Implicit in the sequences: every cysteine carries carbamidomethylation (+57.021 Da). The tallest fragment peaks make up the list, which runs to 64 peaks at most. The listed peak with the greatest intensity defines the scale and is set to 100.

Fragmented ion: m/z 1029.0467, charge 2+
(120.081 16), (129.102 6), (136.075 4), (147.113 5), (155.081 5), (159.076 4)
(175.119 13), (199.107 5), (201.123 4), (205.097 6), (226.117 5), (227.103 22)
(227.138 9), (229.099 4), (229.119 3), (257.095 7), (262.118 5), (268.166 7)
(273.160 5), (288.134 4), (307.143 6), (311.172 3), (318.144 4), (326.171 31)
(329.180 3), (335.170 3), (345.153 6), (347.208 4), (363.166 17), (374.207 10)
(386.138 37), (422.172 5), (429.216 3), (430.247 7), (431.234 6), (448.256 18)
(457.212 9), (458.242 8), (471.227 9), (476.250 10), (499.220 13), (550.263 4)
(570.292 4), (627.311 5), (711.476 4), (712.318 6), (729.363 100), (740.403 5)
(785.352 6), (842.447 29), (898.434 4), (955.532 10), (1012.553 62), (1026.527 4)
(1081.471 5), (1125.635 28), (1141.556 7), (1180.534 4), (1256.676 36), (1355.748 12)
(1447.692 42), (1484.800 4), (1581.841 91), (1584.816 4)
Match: TGFGLPEVMLGLLPGGGGTQR (very high)
Formula: C91H149N25O27S | Mass error: +0.6 ppm | Bond coverage: 12 of 20 | Order not fixed by the main ion series: T1-G2, F3-G4, P14-Q20
Labelled peaks: y1 (175.119); y8 (729.363); y9 (842.447); y10 (955.532); y11 (1012.553); y12 (1125.635); y13 (1256.676); y14 (1355.748); y15 (1484.800); y16 (1581.841); b2 (159.076); b4 (363.166); b5 (476.250); b3-H2O (288.134); b4-H2O (345.153); b5-H2O (458.242); a4 (335.170); a5 (448.256); internal PG (155.081); internal PE-CO (199.107); internal EV-CO (201.123); internal GF (205.097); internal PE (227.103); internal EV (229.119); internal GFG (262.118); internal GLP (268.166); internal PEV (326.171); internal PEVM (457.212); internal PEVML (570.292); immonium F (120.081)

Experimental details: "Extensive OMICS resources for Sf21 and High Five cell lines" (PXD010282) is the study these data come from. Species listed for the study: Spodoptera frugiperda and Trichoplusia ni. The sample: strain: Sf21; material: cells; extract: tryptic peptides, high pH reversed-phase prefractionated; method: MaxQuant Andromeda peak list, HCD FTMS. Digestion of the proteins employed trypsin. Peaks come from MaxQuant's processed lists, in which most multiply charged fragments are given as 1+.